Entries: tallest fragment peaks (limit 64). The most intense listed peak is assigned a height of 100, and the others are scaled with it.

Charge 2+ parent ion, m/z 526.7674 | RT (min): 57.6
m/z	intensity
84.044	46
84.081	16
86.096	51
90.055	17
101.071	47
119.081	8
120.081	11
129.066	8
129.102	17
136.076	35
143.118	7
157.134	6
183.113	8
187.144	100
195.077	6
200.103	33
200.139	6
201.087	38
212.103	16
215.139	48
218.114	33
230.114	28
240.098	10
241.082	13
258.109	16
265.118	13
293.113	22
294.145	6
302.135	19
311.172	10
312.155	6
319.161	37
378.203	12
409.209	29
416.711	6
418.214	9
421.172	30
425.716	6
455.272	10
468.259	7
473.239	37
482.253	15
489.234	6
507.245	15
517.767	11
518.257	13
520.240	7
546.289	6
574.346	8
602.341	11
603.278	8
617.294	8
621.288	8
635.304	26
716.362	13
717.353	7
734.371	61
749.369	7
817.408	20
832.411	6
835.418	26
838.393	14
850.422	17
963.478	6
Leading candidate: TLYEQVTQA [99%]
Mods: none | Chemical formula: C46H73N11O17 | Explained intensity: 74% | Bonds covered: 7 of 8 | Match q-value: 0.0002 | From protein: Kalirin (KALRN, O60229) | Protein positions: 459-467 | Organism: Homo sapiens | Precursor neutral mass: 1051.520 Da | Order taken from the database: T1-L2
Fragment annotation:
90.055	y1
218.114	y2
319.161	y3
546.289	y5
838.393	y7
215.139	b2
378.203	b3
507.245	b4
635.304	b5
734.371	b6
835.418	b7
963.478	b8
200.103	y2-H2O
201.087	y2-NH3
302.135	y3-NH3
489.234	b4-H2O
617.294	b5-H2O
716.362	b6-H2O
817.408	b7-H2O
187.144	a2
517.767	precursor-H2O^2
518.257	precursor-NH3^2
212.103	internal-TQ-H2O
230.114	internal-TQ
240.098	internal-EQ-H2O
258.109	internal-EQ
265.118	internal-YE-CO
293.113	internal-YE
421.172	internal-YEQ
520.240	internal-YEQV
84.044	imm(E-H2O)
86.096	imm(L/I)
101.071	imm(Q)
136.076	imm(Y)

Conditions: Biological source: Homo sapiens. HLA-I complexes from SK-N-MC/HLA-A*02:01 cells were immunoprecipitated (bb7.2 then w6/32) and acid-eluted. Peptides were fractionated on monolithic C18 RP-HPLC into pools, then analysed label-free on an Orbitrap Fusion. Conditions of this sample: run type: fraction series; strain: SK-N-MC expressing HLA-A*02:01; material: cells; health: Ewing sarcoma; treatment: interferon gamma; dose: 100 IU/mL; time: 24 h; extract: HLA class I peptides (bb7.2 immunoprecipitation); fraction: 5. Sample preparation did not include digestion with a protease. Measured on Orbitrap Fusion (HCD).